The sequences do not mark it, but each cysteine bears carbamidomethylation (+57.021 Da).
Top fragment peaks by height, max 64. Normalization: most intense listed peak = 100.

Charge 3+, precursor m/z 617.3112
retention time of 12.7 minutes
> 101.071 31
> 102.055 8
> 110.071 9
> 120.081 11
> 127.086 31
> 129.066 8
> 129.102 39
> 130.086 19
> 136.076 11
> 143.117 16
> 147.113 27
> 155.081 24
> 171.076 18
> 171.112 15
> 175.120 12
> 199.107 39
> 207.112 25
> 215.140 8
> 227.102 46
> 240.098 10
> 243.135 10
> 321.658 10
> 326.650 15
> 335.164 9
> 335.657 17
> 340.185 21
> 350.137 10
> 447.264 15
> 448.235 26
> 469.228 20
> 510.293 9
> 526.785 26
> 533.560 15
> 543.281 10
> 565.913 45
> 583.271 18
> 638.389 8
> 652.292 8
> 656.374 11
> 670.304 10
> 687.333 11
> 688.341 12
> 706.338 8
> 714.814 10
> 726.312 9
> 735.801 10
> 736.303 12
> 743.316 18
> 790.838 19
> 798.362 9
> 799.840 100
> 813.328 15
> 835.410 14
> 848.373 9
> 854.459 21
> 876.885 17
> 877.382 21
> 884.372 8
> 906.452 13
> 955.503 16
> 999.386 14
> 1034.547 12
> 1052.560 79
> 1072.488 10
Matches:
- PELENSQPTSEKYTVK: near certain, 99%
Modified residues: none
Formula: C80H128N20O30
Calculated monoisotopic mass: 1848.9105 Da
Intensity explained: 41%
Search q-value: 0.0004
Cleavage: one end was not made by the enzyme
Peaks accounted for:
147.113	y(1) +K
510.293	y(4) +YTV
638.389	y(5) +K
854.459	y(7) +SE
955.503	y(8) +T
1052.560	y(9) +P
526.785	y(9)++
227.102	b(2) +PE
340.185	b(3) +L
469.228	b(4) +E
583.271	b(5) +N
670.304	b(6) +S
798.362	b(7) +Q
129.102	y(1)-H2O
130.086	y(1)-NH3
1034.547	y(9)-H2O
652.292	b(6)-H2O
199.107	a(2)
706.338	int. PTSEKY
101.071	Q immonium
102.055	E immonium
136.076	Y immonium

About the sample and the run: The enzyme used for digestion was trypsin. The experiment used Orbitrap Exploris 480 as its mass spectrometer.